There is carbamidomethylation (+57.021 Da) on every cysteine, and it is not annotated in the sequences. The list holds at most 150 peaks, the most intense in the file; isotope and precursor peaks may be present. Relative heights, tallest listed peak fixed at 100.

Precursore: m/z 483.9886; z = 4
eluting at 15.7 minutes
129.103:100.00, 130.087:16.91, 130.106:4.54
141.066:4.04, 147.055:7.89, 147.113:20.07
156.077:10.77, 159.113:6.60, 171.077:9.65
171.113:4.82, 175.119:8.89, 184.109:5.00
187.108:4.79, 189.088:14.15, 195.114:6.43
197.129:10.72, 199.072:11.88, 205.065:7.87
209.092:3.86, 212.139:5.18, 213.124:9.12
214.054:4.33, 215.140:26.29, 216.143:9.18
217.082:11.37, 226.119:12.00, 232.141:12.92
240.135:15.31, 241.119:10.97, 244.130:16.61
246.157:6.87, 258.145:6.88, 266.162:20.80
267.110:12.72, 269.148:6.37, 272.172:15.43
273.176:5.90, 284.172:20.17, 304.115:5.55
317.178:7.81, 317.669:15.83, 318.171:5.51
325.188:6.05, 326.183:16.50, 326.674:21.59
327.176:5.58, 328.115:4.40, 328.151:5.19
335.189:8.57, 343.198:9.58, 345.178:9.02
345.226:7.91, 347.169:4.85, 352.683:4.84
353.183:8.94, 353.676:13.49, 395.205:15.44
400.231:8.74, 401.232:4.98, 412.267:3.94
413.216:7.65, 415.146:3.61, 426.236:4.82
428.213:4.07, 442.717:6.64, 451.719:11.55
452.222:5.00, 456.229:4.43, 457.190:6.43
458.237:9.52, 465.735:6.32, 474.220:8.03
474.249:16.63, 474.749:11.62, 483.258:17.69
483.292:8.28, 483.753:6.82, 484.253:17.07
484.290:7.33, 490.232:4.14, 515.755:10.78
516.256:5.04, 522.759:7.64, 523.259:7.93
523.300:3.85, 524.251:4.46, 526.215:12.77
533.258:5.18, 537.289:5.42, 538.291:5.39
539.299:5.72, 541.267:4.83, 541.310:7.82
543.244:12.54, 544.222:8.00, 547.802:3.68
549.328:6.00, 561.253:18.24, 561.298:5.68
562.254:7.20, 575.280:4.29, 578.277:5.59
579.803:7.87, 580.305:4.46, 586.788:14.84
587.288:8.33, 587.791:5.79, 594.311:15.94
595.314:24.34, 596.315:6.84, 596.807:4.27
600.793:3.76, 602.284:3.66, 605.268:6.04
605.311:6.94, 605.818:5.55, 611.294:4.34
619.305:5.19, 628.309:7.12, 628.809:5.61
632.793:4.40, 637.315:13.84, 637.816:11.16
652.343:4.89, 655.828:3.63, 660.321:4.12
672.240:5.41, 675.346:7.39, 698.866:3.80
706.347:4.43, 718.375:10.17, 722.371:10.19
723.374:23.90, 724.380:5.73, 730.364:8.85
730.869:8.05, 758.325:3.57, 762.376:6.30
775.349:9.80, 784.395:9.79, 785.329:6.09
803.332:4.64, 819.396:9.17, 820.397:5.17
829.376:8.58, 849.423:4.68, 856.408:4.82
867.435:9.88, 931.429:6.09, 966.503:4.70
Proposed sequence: KESESVDKVM(ox)DQKEHK
Match probability: 99%
Chemical formula: C79H133N23O31S | Theoretical neutral mass: 1931.9259 Da | Mass error: -0.3 ppm | Cleavages seen: 15 of 15 | Taxon: Homo sapiens | Measured neutral mass: 1931.925 Da | Stretches of unproven order: none
Peak identities: 129.103 = y1-H2O | 326.674 = y5-NH3(2+) | 266.162 = y2-H2O | 284.172 = y2 | 147.113 = y1 | 561.253 = b5 | 130.087 = y1-NH3 | 326.183 = y5-H2O(2+) | 395.205 = y3-H2O | 240.135 = b2-H2O | 637.315 = y10(2+) | 543.244 = b5-H2O | 637.816 = y10(2+) iso1 | 241.119 = b2-NH3 | 515.755 = y8(2+) | 867.435 = y7-CH4SO | 775.349 = b7 | 784.395 = y6 | 343.198 = int VDK | 458.237 = y11(3+) | 345.178 = b3 | 730.364 = y12(2+) | 335.189 = y5(2+) | 730.869 = y12(2+) iso1 | 474.220 = b4 | 544.222 = b5-NH3 | 523.259 = int QKEH | 579.803 = y9(2+) | 541.310 = y4 | 413.216 = y3 | 562.254 = b5 iso1 | 628.309 = y10-H2O(2+) | 258.145 = b2 | 483.753 = y8-CH4SO(2+) | 457.190 = b4-NH3 | 931.429 = y7 | 628.809 = y10-H2O(2+) iso1 | 327.176 = y5-NH3(2+) iso1 | 304.115 = int SES | 328.151 = b3-NH3 | 533.258 = a5 | 516.256 = y8(2+) iso1 | 652.343 = y5-NH3 | 966.503 = y8-CH4SO | 130.106 = y1-H2O iso1 | 580.305 = y9(2+) iso1 | 632.793 = b11(2+) | 575.280 = b10(2+) | 490.232 = int DKVM(ox) | 660.321 = b6 | 523.300 = y4-H2O | 547.802 = y9-CH4SO(2+) | 602.284 = y15(3+) | 758.325 = b7-NH3

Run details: Organism(s): Homo sapiens. Sample conditions: clinical group: histologically normal; time: fetal; material: liver; extract: basic reversed-phase peptide fractionation; method: basic reversed-phase fractionation, LTQ Orbitrap Elite; fraction: 01. How were the ions fragmented? By HCD.